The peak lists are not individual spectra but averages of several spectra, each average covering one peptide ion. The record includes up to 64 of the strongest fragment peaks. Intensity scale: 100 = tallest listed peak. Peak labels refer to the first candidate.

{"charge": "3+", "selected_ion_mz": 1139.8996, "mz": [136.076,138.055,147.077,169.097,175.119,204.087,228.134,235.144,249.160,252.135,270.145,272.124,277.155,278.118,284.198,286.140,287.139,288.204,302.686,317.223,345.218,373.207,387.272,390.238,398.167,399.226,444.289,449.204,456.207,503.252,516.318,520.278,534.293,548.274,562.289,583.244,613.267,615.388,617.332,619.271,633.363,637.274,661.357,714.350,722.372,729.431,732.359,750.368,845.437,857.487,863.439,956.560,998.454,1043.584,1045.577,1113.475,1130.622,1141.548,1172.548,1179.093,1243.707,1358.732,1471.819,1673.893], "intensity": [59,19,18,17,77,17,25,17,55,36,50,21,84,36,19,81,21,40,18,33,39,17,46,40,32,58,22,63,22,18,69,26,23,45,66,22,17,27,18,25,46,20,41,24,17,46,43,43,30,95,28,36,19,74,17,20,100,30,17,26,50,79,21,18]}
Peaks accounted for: 1130.622 (y10+), 857.487 (y7+), 277.155 (b2+), 286.140 (int(DGI)), 1358.732 (y12+), 175.119 (y1+), 1043.584 (y9+), 516.318 (y4+), 136.076 (imm. Y), 249.160 (a2+), 270.145 (int(PAT)), 1243.707 (y11+), 633.363 (a6+), 729.431 (y6+), 387.272 (y3+), 548.274 (b5+), 661.357 (b6+), 288.204 (y2+), 956.560 (y8+), 252.135 (int(PAT-H2O)), 398.167 (int(PDGQ)), 615.388 (y5+), 520.278 (a5+), 1179.093 (y22++), 228.134 (int(VQ)), 583.244 (int(PDGQGQ)), 287.139 (int(GQT)), 272.124 (int(VDG)), 1471.819 (y13+), 1673.893 (y15+), 169.097 (int(PA)), 613.267 (int(PATMPD))
Proposed sequence: LYVDGIPATMPDGQGQTSN(deam)IDLSSVQNVEVLR
Certainty: 0.99
Elemental formula: C146H237N39O53S
Calculated mass: 3416.6770 Da
Backbone bonds with an ion: 18 of 31
Source protein: Pyrroloquinoline quinone transporter (pqqU, P76115)
Residues: 106-137
Residues whose order the peaks leave open: L1-Y2, V3-G5, P7-M10, P11-T17, S18-N19

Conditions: The sample was taken from Escherichia coli. Tandem mass spectra were obtained by HCD.